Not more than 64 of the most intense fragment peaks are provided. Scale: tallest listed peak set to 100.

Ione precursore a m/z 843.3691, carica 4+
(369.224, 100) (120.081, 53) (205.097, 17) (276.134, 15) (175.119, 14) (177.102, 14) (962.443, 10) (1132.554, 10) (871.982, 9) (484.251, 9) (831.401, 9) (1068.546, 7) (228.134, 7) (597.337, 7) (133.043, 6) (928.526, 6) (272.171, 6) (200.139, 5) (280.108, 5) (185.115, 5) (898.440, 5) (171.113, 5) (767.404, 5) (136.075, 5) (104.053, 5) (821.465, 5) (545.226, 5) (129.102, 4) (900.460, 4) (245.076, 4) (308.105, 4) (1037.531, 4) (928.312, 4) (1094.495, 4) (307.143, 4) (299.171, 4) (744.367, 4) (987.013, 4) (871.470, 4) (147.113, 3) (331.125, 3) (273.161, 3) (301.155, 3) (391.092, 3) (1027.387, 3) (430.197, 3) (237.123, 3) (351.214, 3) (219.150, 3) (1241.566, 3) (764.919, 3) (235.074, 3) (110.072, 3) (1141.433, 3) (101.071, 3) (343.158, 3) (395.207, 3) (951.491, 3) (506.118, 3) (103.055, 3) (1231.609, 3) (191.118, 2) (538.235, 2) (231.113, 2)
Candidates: {"GFAFDC[+57.0215]DDVNFTTDNLC[+57.0215]FVGLMSM[+15.9949]IDPPR": "99%"}
Calculated monoisotopic mass: 3369.4451 Da
Precursor mass error: +0.7 ppm
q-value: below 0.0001
From protein: Sodium/potassium-transporting ATPase subunit alpha-3 (Atp1a3, Q6PIC6)
Protein positions: 558-586
Matched peaks:
- 369.224: y(3)
- 120.081: immonium F
- 205.097: b(2)
- 276.134: b(3)
- 175.119: y(1)
- 177.102: a(2)
- 962.443: y(8)
- 1132.554: y(10)
- 484.251: y(4)
- 831.401: y(7)
- 1068.546: y(10)-CH4SO
- 228.134: NL internal
- 597.337: y(5)
- 133.043: immonium C(cam)
- 272.171: y(2)
- 200.139: NL-CO internal
- 185.115: y(3)++
- 898.440: y(8)-CH4SO
- 171.113: GL internal
- 767.404: y(7)-CH4SO
- 104.053: immonium M
- 308.105: C[+57.0215]F internal
- 928.312: b(8)
- 299.171: y(5)++
- 744.367: y(6)
- 331.125: TDN internal
- 391.092: DC[+57.0215]D internal
- 1027.387: b(9)
- 351.214: y(3)-H2O
- 235.074: SM[+15.9949] internal
- 1141.433: b(10)
- 343.158: DNL internal
- 506.118: DC[+57.0215]DD internal
- 1231.609: y(11)
- 538.235: b(5)

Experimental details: The sample was sourced from Mus musculus. The sample: genotype: wild type; material: forebrain; extract: integral membrane fraction (carbonate-extracted); time: adult. The protease used was trypsin.